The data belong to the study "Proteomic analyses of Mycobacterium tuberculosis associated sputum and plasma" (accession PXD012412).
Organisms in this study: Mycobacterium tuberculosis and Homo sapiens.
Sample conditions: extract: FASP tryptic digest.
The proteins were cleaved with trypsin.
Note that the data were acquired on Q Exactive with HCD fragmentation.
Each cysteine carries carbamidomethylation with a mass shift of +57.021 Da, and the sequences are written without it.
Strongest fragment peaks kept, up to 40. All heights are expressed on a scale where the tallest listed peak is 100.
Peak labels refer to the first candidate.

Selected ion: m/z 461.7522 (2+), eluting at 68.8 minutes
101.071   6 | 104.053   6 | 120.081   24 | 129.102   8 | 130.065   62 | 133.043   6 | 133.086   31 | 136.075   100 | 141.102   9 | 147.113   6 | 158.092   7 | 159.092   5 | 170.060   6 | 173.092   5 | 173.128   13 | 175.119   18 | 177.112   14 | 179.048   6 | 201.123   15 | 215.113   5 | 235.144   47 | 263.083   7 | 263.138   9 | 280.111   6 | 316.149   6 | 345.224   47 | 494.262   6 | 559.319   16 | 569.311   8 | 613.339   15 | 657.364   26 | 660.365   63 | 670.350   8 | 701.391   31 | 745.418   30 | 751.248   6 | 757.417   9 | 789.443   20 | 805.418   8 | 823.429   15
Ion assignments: 136.075 -> imm Y | 158.092 -> y(1)-NH3 | 173.128 -> int TV-CO | 175.119 -> y(1) | 201.123 -> int TV | 215.113 -> y(2)-NH3 | 235.144 -> a(2) | 263.138 -> b(2) | 316.149 -> int TVD | 345.224 -> y(3) | 559.319 -> y(5) | 660.365 -> y(6) | 805.418 -> y(7)-H2O | 823.429 -> y(7)
Candidate: VYTVDLGR - 99%
Mods: none | Mass error: -2.3 ppm | Explained intensity: 50% | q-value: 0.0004 | Protein: Polymeric immunoglobulin receptor (PIGR, P01833) | Residues: 139-146 | Species: Homo sapiens | Measured neutral mass: 921.490 Da | Order taken from the database: V4-D5, L6-G7